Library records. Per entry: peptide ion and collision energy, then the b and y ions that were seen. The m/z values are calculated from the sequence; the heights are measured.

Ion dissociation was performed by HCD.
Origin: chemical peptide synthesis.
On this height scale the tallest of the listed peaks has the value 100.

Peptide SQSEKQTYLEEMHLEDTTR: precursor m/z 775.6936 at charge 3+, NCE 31
(175.119 38) [y1]
(216.098 56) [b2]
(377.214 38) [y3]
(432.173 12) [b4]
(436.217 50) [y7²⁺]
(492.241 25) [y4]
(501.737 19) [y8²⁺]
(621.284 62) [y5]
(687.322 19) [y11²⁺]
(688.326 25) [b6]
(734.368 100) [y6]
(768.854 12) [y12²⁺]
(789.374 12) [b7]
(796.357 19) [b13²⁺]
(819.377 38) [y13²⁺]
(871.427 56) [y7]
(883.407 12) [y14²⁺]
(947.454 25) [y15²⁺]
(952.437 19) [b8]
(974.933 12) [b16²⁺]
(1002.467 31) [y8]
(1011.975 19) [y16²⁺]
(1055.491 38) [y17²⁺]
(1131.510 19) [y9]
(1260.552 25) [y10]
(1373.637 12) [y11]

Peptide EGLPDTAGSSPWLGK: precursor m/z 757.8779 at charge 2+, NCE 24
(187.071 8) [b2]
(204.134 8) [y2]
(300.155 7) [b3]
(317.218 3) [y3]
(600.350 6) [y5]
(608.304 100) [y12²⁺]
(613.283 2) [b6]
(664.846 6) [y13²⁺]
(684.320 3) [b7]
(687.382 3) [y6]
(774.414 3) [y7]
(831.436 16) [y8]
(902.473 8) [y9]
(1003.521 6) [y10]
(1118.548 3) [y11]
(1215.600 19) [y12]
(1311.622 1) [b13]

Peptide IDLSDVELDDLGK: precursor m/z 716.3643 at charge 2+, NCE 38
(147.113 41) [y1]
(204.134 32) [y2]
(229.118 100) [b2]
(317.218 36) [y3]
(342.202 12) [b3]
(429.234 8) [b4]
(432.245 28) [y4]
(544.261 11) [b5]
(547.272 4) [y5]
(660.356 4) [y6]
(772.372 4) [b7]
(888.467 13) [y8]
(1203.610 9) [y11]

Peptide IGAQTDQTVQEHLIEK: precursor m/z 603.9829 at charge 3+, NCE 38
(147.113 64) [y1]
(171.113 100) [b2]
(242.150 21) [b3]
(276.155 44) [y2]
(320.195 3) [y5²⁺]
(370.208 10) [b4]
(389.239 39) [y3]
(448.745 5) [y7²⁺]
(498.280 3) [y8²⁺]
(502.324 36) [y4]
(639.382 42) [y5]
(768.425 29) [y6]
(820.418 5) [y14²⁺]
(896.484 35) [y7]
(995.552 32) [y8]
(1096.600 27) [y9]
(1224.658 6) [y10]
(1339.685 9) [y11]
(1440.733 9) [y12]

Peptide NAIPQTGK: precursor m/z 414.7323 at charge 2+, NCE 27
(186.087 34) [b2]
(265.650 9) [y5²⁺]
(299.171 26) [b3]
(305.182 14) [y3]
(322.192 2) [y6²⁺]
(433.241 2) [y4]
(530.293 100) [y5]
(643.377 21) [y6]
(714.414 3) [y7]

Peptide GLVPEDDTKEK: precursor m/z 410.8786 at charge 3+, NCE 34
(147.113 29) [y1]
(171.113 77) [b2]
(253.153 13) [y4²⁺]
(270.181 7) [b3]
(276.155 22) [y2]
(368.180 1) [y6²⁺]
(404.250 19) [y3]
(481.227 100) [y8²⁺]
(505.298 38) [y4]
(620.325 19) [y5]
(735.352 62) [y6]
(864.395 75) [y7]
(961.447 9) [y8]

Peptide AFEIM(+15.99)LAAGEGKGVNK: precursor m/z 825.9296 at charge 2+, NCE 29
(147.113 10) [y1]
(219.113 44) [b2]
(261.156 30) [y2]
(348.155 72) [b3]
(417.246 22) [y4]
(461.239 20) [b4]
(465.754 2) [y10²⁺]
(545.341 6) [y5]
(595.814 21) [y12²⁺]
(602.362 26) [y6]
(608.275 29) [b5]
(652.356 32) [y13²⁺]
(716.877 20) [y14²⁺]
(721.359 14) [b6]
(731.405 13) [y7]
(788.426 70) [y8]
(790.411 10) [y15²⁺]
(792.396 16) [b7]
(859.463 88) [y9]
(863.433 8) [b8]
(920.455 2) [b9]
(930.500 100) [y10]
(1043.584 71) [y11]
(1049.497 6) [b10]
(1190.620 50) [y12]
(1291.635 2) [b13]
(1303.704 11) [y13]
(1390.703 9) [b14]
(1432.746 5) [y14]

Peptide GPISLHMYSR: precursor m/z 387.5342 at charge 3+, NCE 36
(155.081 34) [b2]
(175.119 24) [y1]
(262.151 12) [y2]
(347.160 69) [y5²⁺]
(403.703 5) [y6²⁺]
(425.214 49) [y3]
(447.219 8) [y7²⁺]
(556.255 100) [y4]
(693.314 48) [y5]
(806.398 8) [y6]
(893.430 16) [y7]

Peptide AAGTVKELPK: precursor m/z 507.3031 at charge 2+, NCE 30
(143.081 42) [b2]
(147.113 15) [y1]
(200.103 12) [b3]
(244.166 89) [y2]
(301.151 14) [b4]
(329.182 3) [b7²⁺]
(357.250 18) [y3]
(385.724 1) [b8²⁺]
(400.219 6) [b5]
(407.755 16) [y7²⁺]
(434.250 2) [b9²⁺]
(436.266 100) [y8²⁺]
(471.785 89) [y9²⁺]
(486.292 14) [y4]
(528.314 4) [b6]
(614.387 39) [y5]
(657.357 25) [b7]
(713.456 36) [y6]
(770.441 59) [b8]
(814.503 11) [y7]
(867.493 4) [b9]
(871.525 69) [y8]
(942.562 6) [y9]

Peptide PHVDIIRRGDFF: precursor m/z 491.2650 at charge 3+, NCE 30
(166.086 9) [y1]
(235.119 36) [b2]
(313.155 3) [y2]
(334.187 2) [b3]
(449.214 5) [b4]
(512.290 32) [y8²⁺]
(569.804 16) [y9²⁺]
(580.320 5) [b10²⁺]
(619.338 97) [y10²⁺]
(687.867 100) [y11²⁺]